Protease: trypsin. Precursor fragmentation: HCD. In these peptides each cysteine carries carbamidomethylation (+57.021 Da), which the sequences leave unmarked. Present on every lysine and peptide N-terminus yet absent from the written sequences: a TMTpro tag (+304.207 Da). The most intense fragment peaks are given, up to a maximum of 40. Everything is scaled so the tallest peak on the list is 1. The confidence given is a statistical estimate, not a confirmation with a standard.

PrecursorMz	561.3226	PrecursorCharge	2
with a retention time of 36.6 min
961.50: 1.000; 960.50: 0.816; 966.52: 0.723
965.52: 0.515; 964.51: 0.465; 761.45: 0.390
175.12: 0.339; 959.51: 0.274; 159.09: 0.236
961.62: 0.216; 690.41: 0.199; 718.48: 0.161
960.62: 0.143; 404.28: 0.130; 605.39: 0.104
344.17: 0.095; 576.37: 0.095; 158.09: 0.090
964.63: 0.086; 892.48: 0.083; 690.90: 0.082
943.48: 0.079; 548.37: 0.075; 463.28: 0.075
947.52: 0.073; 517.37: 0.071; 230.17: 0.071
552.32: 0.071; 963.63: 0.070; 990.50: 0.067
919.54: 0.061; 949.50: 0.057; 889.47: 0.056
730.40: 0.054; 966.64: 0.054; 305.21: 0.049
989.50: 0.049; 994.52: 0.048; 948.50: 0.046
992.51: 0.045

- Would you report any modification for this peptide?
  No, none to report.

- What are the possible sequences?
  SALNAWR
Confidence: very high
Next best: -

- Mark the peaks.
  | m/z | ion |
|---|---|
| 158.09 | y1-NH3 |
| 159.09 | imm W |
| 175.12 | y1 |
| 305.21 | tag ion |
| 344.17 | y2-NH3 |
| 463.28 | b2 |
| 548.37 | a3 |
| 552.32 | prec-H2O++ |
| 576.37 | b3 |
| 690.41 | b4 |
| 730.40 | y6 |
| 761.45 | b5 |
| 919.54 | a6 |
| 947.52 | b6 |

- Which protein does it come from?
  Fructose-bisphosphate aldolase C (Aldoc, P05063), residues 309 to 315.

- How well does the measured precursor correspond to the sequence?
  That is an error of -0.7 ppm, since the calculated m/z is 561.3230.

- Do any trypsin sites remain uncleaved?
  Zero missed sites.

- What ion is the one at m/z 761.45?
  m/z 761.45 is labelled b5, which refers to the first 5 residues (SALNA), charge 1+.